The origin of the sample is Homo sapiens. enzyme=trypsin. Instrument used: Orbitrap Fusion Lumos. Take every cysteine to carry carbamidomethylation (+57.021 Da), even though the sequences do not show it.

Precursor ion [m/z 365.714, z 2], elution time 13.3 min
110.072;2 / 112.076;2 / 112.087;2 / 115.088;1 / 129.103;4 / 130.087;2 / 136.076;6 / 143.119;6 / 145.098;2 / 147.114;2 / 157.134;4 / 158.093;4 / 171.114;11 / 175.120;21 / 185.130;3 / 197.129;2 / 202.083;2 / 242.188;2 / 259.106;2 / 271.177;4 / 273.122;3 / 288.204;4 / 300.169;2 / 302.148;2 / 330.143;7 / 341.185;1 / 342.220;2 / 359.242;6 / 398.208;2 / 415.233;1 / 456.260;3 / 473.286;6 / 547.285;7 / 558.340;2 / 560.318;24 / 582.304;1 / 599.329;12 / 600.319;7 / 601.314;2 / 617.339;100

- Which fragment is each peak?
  {"112.087": "imm(R-NH3)", "143.119": "a2", "157.134": "internal AL-CO", "158.093": "y1-NH3", "171.114": "b2", "175.120": "y1", "185.130": "internal AL", "202.083": "internal SN", "259.106": "internal GSN", "271.177": "y2-NH3", "273.122": "internal SNA", "288.204": "y2", "300.169": "y6-H2O^2", "330.143": "internal GSNA", "359.242": "y3", "456.260": "y4-NH3", "473.286": "y4", "560.318": "y5", "599.329": "y6-H2O", "617.339": "y6"}

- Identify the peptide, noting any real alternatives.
  IGSNALR - very high, 99%

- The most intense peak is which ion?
  The peak at m/z 617.339 comes from y6, that is, the last 6 residues (GSNALR), charge 1+.

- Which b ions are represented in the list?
  b2.

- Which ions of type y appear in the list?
  y1, y2, y3, y4, y5 and y6.

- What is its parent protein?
  Acrosin (ACR, P10323), residues 289 to 295.